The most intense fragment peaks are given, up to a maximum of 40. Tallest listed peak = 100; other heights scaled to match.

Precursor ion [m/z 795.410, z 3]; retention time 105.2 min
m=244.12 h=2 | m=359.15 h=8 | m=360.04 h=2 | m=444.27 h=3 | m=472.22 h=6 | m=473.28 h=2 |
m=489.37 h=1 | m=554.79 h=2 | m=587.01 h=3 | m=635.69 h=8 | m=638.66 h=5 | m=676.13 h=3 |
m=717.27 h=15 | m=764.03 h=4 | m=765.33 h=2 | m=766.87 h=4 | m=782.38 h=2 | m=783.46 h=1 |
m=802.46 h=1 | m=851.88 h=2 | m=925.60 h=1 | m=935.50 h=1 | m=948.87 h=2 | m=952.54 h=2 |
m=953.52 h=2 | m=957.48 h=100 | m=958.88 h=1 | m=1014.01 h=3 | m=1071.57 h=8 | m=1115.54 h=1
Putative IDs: {"NEDIPNVAVYPHNGM[+15.9949]IDLK[+229.1629]": 0.99}
Mods: oxidation on M15 and a TMT 6/10/11-plex tag on K19
Formula: C102[13C]4H167N26[15N]O33S
Protein's organism: Homo sapiens
Residues the ladder does not order: N1-E2, P5-V7, A8-V9, H12-D17, L18-K19
What each peak is:
ion	m/z
y2	489.37
y8²⁺	587.01
y9²⁺	635.69
y10²⁺	717.27
y15²⁺	957.48
y15³⁺	638.66
y16³⁺	676.13
b2	244.12
b3	359.15
b4	472.22
b7	782.38
b9	952.54
b10	1115.54
a4	444.27
b3 13C	360.04
b4 13C	473.28
b7 13C	783.46

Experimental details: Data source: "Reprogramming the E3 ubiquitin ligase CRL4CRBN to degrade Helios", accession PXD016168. The sample was obtained from Homo sapiens. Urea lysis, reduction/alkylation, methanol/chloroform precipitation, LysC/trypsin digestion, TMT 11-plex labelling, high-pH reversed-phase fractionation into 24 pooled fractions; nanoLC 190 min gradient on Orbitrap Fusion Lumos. Sample details: run type: fraction series; strain: Jurkat; material: cells; health: T-cell acute lymphoblastic leukemia cell line; time: 4 hours; tmt channels: vehicle (DMSO) x3, ALV1 1 µM, ALV2 1 µM; fraction: 11. For digestion, trypsin was used. The peptide ions were fragmented by CID; the mass spectrometer was Orbitrap Fusion Lumos. Fragment masses are of low resolution, good to about 0.5 m/z.